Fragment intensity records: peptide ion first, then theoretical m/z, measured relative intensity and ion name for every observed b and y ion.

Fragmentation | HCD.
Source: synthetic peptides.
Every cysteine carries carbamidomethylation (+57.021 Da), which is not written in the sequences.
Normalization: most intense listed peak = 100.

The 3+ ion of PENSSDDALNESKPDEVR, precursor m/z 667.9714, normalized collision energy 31
mass=175.119;height=10 <y1+>
mass=202.119;height=1 <y3++>
mass=227.103;height=49 <b2+>
mass=274.187;height=28 <y2+>
mass=308.158;height=4 <y5++>
mass=341.146;height=18 <b3+>
mass=372.206;height=3 <y6++>
mass=403.230;height=14 <y3+>
mass=415.722;height=5 <y7++>
mass=428.178;height=7 <b4+>
mass=480.243;height=2 <y8++>
mass=518.257;height=2 <y4+>
mass=537.265;height=9 <y9++>
mass=615.310;height=100 <y5+>
mass=629.325;height=12 <y11++>
mass=686.839;height=9 <y12++>
mass=743.405;height=11 <y6+>
mass=744.352;height=9 <y13++>
mass=745.263;height=8 <b7+>
mass=787.868;height=16 <y14++>
mass=800.342;height=3 <b15++>
mass=816.301;height=10 <b8+>
mass=830.437;height=19 <y7+>
mass=831.384;height=20 <y15++>
mass=864.863;height=2 <b16++>
mass=888.406;height=48 <y16++>
mass=929.385;height=7 <b9+>
mass=952.927;height=23 <y17++>
mass=959.479;height=10 <y8+>
mass=1043.428;height=3 <b10+>
mass=1073.522;height=18 <y9+>
mass=1172.470;height=2 <b11+>
mass=1186.606;height=5 <y10+>
mass=1257.643;height=3 <y11+>
mass=1259.502;height=2 <b12+>
mass=1372.670;height=1 <y12+>

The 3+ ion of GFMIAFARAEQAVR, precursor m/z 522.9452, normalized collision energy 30
mass=175.119;height=8 <y1+>
mass=205.097;height=14 <b2+>
mass=274.187;height=1 <y2+>
mass=336.138;height=12 <b3+>
mass=345.224;height=1 <y3+>
mass=415.236;height=1 <y7++>
mass=449.222;height=1 <b4+>
mass=450.754;height=6 <y8++>
mass=473.283;height=3 <y4+>
mass=520.259;height=1 <b5+>
mass=524.288;height=25 <y9++>
mass=559.807;height=100 <y10++>
mass=602.326;height=1 <y5+>
mass=616.349;height=75 <y11++>
mass=673.363;height=4 <y6+>
mass=681.869;height=75 <y12++>
mass=829.464;height=1 <y7+>

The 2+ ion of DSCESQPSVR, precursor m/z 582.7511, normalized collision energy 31
mass=175.119;height=8 <y1+>
mass=203.066;height=8 <b2+>
mass=274.187;height=2 <y2+>
mass=361.219;height=4 <y3+>
mass=363.097;height=9 <b3+>
mass=458.272;height=100 <y4+>
mass=481.722;height=11 <y8++>
mass=492.139;height=6 <b4+>
mass=525.238;height=1 <y9++>
mass=579.172;height=4 <b5+>
mass=586.331;height=18 <y5+>
mass=673.363;height=71 <y6+>
mass=707.230;height=1 <b6+>
mass=802.405;height=44 <y7+>
mass=962.436;height=17 <y8+>

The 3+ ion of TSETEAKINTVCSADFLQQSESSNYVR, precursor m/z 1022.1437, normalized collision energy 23
mass=175.119;height=29 <y1+>
mass=189.087;height=5 <b2+>
mass=274.187;height=25 <y2+>
mass=419.177;height=6 <b4+>
mass=437.251;height=18 <y3+>
mass=535.249;height=5 <y9++>
mass=538.267;height=5 <b10++>
mass=548.220;height=7 <b5+>
mass=551.294;height=22 <y4+>
mass=599.278;height=12 <y10++>
mass=619.257;height=11 <b6+>
mass=638.326;height=26 <y5+>
mass=655.820;height=11 <y11++>
mass=667.816;height=6 <b12++>
mass=725.358;height=52 <y6+>
mass=729.355;height=9 <y12++>
mass=747.352;height=10 <b7+>
mass=804.365;height=33 <b15++>
mass=854.400;height=35 <y7+>
mass=860.436;height=21 <b8+>
mass=877.899;height=6 <b16++>
mass=934.441;height=7 <b17++>
mass=941.432;height=100 <y8+>
mass=945.918;height=9 <y16++>
mass=974.479;height=14 <b9+>
mass=995.452;height=6 <y17++>
mass=998.470;height=10 <b18++>
mass=1062.499;height=10 <b19++>
mass=1069.491;height=84 <y9+>
mass=1075.527;height=13 <b10+>
mass=1174.595;height=43 <b11+>
mass=1197.549;height=69 <y10+>
mass=1310.634;height=26 <y11+>
mass=1334.626;height=10 <b12+>
mass=1457.702;height=13 <y12+>
mass=1572.729;height=9 <y13+>
mass=1607.722;height=7 <b15+>

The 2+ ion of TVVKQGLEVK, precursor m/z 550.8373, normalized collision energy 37
mass=147.113;height=52 <y1+>
mass=201.123;height=100 <b2+>
mass=246.181;height=48 <y2+>
mass=300.192;height=6 <b3+>
mass=375.224;height=9 <y3+>
mass=401.245;height=20 <y7++>
mass=450.779;height=15 <y8++>
mass=488.308;height=6 <y4+>
mass=500.314;height=5 <y9++>
mass=545.329;height=41 <y5+>
mass=613.367;height=4 <b6+>
mass=673.388;height=51 <y6+>
mass=726.451;height=9 <b7+>
mass=801.483;height=64 <y7+>
mass=855.493;height=8 <b8+>
mass=900.551;height=71 <y8+>

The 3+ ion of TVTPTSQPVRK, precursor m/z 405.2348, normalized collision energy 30
mass=147.113;height=18 <y1+>
mass=201.123;height=55 <b2+>
mass=250.171;height=14 <y4++>
mass=302.171;height=8 <b3+>
mass=408.240;height=19 <y7++>
mass=456.767;height=100 <y8++>
mass=499.335;height=89 <y4+>
mass=507.291;height=68 <y9++>
mass=627.394;height=19 <y5+>
mass=714.426;height=52 <y6+>
mass=815.473;height=51 <y7+>
mass=912.526;height=6 <y8+>